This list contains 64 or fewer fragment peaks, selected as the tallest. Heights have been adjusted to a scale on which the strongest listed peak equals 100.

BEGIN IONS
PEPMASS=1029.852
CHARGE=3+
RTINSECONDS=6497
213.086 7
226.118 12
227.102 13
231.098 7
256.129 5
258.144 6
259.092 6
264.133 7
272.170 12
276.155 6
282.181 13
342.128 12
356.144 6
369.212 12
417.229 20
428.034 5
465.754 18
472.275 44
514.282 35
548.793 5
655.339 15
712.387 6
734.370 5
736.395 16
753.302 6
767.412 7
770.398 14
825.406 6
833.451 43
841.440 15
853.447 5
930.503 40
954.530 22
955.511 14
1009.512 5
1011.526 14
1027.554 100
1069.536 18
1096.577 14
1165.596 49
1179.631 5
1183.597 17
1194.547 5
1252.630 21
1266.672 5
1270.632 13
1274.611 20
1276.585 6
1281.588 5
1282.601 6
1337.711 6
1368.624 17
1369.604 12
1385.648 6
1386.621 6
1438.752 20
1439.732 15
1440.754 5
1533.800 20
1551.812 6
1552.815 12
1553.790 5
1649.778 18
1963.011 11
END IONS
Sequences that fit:
* LEKEQAAALGPASATPALSSS(+79.97)PPPPSTLYR, probable, 90%
Modifications: phosphorylation on S21; Chemical formula: C133H216N35O47P; Theoretical neutral mass: 3086.5325 Da; Intensity explained: 57%; Protein match: Neuronal tyrosine-phosphorylated phosphoinositide-3-kinase adaptor 2 (NYAP2, A0A1D5QY88); Protein positions: 393-422; Protein's organism: Macaca mulatta
Fragment ions: 226.118 -> internal GPA, 256.129 -> internal PAS, 258.144 -> internal EK, 282.181 -> internal PAL, 369.212 -> internal PALS, 417.229 -> y(7)²⁺, 465.754 -> y(8)²⁺, 514.282 -> y(9)²⁺, 548.793 -> y(10)-H3PO4²⁺, 736.395 -> y(6), 770.398 -> b(7), 825.406 -> y(15)²⁺, 833.451 -> y(7), 841.440 -> b(8), 930.503 -> y(8), 954.530 -> b(9), 1027.554 -> y(9), 1096.577 -> y(10)-H3PO4, 1179.631 -> b(12), 1183.597 -> y(11)-H3PO4, 1194.547 -> y(10), 1266.672 -> b(13), 1270.632 -> y(12)-H3PO4, 1281.588 -> y(11), 1282.601 -> y(11) iso1, 1337.711 -> b(14), 1368.624 -> y(12), 1438.752 -> b(15), 1551.812 -> y(15)-H3PO4, 1649.778 -> y(15), 1963.011 -> b(21)-H3PO4

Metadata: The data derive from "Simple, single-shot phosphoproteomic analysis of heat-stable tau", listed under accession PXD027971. Organisms in this study: Macaca mulatta and Rattus norvegicus. Sample details: material: dorsolateral prefrontal cortex; time: 7 years of age; age group: young; extract: heat-stable fraction, TiO2 phosphopeptide enrichment. Digestion of the proteins employed trypsin. The instrument used was Q Exactive.